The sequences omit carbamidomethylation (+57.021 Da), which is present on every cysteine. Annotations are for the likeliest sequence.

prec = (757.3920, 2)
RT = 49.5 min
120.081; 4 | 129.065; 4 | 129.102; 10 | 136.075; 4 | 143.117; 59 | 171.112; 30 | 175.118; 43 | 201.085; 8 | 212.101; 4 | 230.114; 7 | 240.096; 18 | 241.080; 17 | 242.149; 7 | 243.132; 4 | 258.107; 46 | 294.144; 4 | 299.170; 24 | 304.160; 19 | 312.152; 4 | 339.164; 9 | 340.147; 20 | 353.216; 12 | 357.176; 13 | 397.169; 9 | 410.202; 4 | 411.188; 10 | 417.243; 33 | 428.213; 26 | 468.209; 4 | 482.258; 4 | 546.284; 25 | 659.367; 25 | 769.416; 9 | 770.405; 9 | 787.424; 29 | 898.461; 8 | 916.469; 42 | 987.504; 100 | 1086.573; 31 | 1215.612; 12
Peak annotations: {"y1": 175.118, "y2": 304.160, "y3": 417.243, "y4": 546.284, "y5": 659.367, "y6": 787.424, "y7": 916.469, "y8": 987.504, "y9": 1086.573, "y10": 1215.612, "b2": 171.112, "b3": 299.170, "b4": 428.213, "y6-H2O": 769.416, "y6-NH3": 770.405, "y7-H2O": 898.461, "b4-H2O": 410.202, "b4-NH3": 411.188, "a2": 143.117, "internal AE": 201.085, "internal QE-CO": 230.114, "internal QE-H2O": 240.096, "internal LQ": 242.149, "internal LE": 243.132, "internal QE": 258.107, "internal QEV-H2O": 339.164, "internal QEV": 357.176}
Candidate: GLQEVAEQLELER
Match probability: 99%
Competing matches: -
Modified residues: none; Elemental formula: C64H108N18O24; Calculated monoisotopic mass: 1512.7784 Da; Precursor mass error: -5.9 ppm; Share of listed intensity explained: 86%; Protein's organism: Homo sapiens; Observed mass: 1512.769 Da

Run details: Sample: Homo sapiens. Fragmentation technique: HCD.